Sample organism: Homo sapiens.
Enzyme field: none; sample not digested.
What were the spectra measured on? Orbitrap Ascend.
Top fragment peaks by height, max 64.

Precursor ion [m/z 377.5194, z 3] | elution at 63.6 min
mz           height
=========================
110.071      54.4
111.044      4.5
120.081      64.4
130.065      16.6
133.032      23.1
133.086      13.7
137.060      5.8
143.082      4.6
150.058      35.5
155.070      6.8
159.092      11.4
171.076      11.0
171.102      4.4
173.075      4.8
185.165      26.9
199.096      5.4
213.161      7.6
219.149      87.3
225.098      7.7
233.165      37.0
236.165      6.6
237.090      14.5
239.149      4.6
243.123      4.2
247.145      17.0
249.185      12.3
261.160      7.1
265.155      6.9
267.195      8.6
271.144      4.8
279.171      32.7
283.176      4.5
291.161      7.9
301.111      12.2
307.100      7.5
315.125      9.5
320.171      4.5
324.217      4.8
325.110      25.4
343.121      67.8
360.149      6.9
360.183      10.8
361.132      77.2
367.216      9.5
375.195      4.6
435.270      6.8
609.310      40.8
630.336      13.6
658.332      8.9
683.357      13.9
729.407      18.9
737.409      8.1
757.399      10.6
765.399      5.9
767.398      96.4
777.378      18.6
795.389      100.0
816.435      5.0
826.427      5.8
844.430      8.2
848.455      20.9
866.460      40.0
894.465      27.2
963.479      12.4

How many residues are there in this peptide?
Its length is 9 residues.

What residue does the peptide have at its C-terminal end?
Methionine, written M.

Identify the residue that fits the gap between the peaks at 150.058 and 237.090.
Gap 87.032: serine (S), residue mass 87.032.

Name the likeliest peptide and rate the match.
HSVREWVSM (almost certain, 99%)

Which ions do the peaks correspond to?
immonium H = 110.071; y1 = 150.058; immonium W = 159.092; b2 = 225.098; y2 = 237.090; b5 = 609.310; a6 = 767.398; b6-H2O = 777.378; b6 = 795.389; a7 = 866.460; b7 = 894.465; b8-H2O = 963.479

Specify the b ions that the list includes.
b2, b5, b6 and b7.

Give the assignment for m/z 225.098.
At m/z 225.098 the ion is b2, which denotes the first 2 residues (HS), charge 1+.